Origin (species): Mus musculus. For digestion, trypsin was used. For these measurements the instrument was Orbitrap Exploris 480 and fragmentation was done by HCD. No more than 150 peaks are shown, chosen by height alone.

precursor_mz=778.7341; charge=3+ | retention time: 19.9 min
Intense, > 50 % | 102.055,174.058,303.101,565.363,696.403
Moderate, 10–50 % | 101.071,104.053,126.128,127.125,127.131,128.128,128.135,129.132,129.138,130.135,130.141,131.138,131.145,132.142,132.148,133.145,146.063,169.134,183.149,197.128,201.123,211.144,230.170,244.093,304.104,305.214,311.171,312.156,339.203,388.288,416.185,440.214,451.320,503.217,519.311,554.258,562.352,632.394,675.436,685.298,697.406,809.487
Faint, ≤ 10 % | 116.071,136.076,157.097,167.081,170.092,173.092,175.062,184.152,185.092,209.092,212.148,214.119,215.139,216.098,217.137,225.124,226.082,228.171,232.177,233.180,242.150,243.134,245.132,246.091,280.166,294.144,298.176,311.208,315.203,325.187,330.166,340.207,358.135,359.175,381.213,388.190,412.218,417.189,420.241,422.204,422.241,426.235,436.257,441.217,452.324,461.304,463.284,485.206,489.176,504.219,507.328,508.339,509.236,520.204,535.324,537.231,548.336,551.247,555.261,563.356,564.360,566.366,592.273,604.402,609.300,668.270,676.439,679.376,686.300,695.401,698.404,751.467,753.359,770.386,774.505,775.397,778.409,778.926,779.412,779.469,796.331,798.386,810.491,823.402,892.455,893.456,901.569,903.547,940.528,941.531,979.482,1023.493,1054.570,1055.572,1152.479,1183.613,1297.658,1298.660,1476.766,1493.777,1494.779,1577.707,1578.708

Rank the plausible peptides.
(ac)-MELSPLQPVNENMLMNK(tmtpro)
Posterior probability: 0.99

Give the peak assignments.
451.32,y1
565.36,y2
696.40,y3
809.49,y4
940.53,y5
1054.57,y6
1183.61,y7
1297.66,y8
1493.78,y10
174.06,b1
303.10,b2
416.19,b3
503.22,b4
548.34,y2-NH3
679.38,y3-NH3
485.21,b4-H2O
823.40,b7-H2O
146.06,a1
388.19,a3
157.10,internal SP-CO
167.08,internal SP-H2O
169.13,internal PV-CO
183.15,internal PL-CO
185.09,internal SP
197.13,internal PV
201.12,internal LS
211.14,internal PL
214.12,internal VN
215.14,internal EL-CO
216.10,internal NE-CO
217.14,internal ML-CO
225.12,internal EL-H2O
226.08,internal NE-H2O
242.15,internal LQ
243.13,internal EL
244.09,internal NE
245.13,internal ML
246.09,internal NM
280.17,internal LSP-H2O
298.18,internal LSP
311.17,internal PVN
312.16,internal ELS-H2O
325.19,internal QPV
330.17,internal ELS
339.20,internal PLQ
358.14,internal NEN
359.18,internal NML
426.24,internal SPLQ
436.26,internal PLQP
440.21,internal PVNE
489.18,internal NENM
535.32,internal PLQPV
554.26,internal PVNEN
685.30,internal PVNENM
101.07,imm(Q)
102.06,imm(E)
104.05,imm(M)
305.21,cleaved tag
126.13,reporter
127.13,reporter
127.13,reporter
128.13,reporter
128.14,reporter
129.13,reporter
129.14,reporter
130.14,reporter
130.14,reporter
131.14,reporter
131.15,reporter
132.14,reporter
132.15,reporter
133.15,reporter
175.06,b1 M+1
184.15,internal PL-CO M+1
212.15,internal PL M+1
304.10,b2 M+1
340.21,internal PLQ M+1
417.19,b3 M+1
441.22,internal PVNE M+1
452.32,y1 M+1
504.22,b4 M+1
555.26,internal PVNEN M+1
566.37,y2 M+1
686.30,internal PVNENM M+1
697.41,y3 M+1
698.40,y3 M+2
810.49,y4 M+1
941.53,y5 M+1
1055.57,y6 M+1
1298.66,y8 M+1
1494.78,y10 M+1